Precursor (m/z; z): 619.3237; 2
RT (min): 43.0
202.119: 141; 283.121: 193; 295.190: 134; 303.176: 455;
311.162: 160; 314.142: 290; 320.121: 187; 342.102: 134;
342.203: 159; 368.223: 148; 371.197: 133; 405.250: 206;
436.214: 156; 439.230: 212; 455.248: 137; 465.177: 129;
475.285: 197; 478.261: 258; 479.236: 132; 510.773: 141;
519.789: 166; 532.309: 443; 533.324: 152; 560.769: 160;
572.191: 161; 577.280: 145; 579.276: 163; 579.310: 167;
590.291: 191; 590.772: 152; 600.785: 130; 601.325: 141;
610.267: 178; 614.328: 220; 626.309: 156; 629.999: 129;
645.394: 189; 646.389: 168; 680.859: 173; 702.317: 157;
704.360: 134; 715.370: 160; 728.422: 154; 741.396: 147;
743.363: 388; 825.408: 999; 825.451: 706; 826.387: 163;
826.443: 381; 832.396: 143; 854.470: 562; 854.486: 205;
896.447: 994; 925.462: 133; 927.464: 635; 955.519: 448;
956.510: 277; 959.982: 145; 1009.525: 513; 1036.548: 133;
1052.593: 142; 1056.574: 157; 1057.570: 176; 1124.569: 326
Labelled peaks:
825.408	y7
896.447	y8
854.470	b8
1009.525	y9
955.519	b9
1124.569	y10
478.261	b9²⁺
1057.570	b10 isotope
519.789	b10-H2O²⁺
342.203	b3
1056.574	b10
741.396	b7
371.197	b7²⁺
Best candidate: LDLAGRDITTY
Estimated confidence: firm, 99%
Mods: none | Calculated monoisotopic mass: 1236.6350 Da | Mass error: -1.8 ppm | Explained intensity: 33% | Bond coverage: 8 of 10 | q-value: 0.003 | Protein: Actin, cytoplasmic 2 (NEF87_003313, A0ABY6HUK8) | Residues: 181-191 | Measured neutral mass: 1236.633 Da | Residues whose order the peaks leave open: G5-D7

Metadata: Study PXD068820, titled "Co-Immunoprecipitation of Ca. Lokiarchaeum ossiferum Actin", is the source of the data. The biological source of the sample is Candidatus Lokiarchaeum ossiferum. Sample conditions: material: formaldehyde-crosslinked cell lysate; treatment: anti-Lokiactin antibody pull-down; extract: immunoprecipitation, on-bead digest. The protease used was trypsin. Data were collected on timsTOF HT.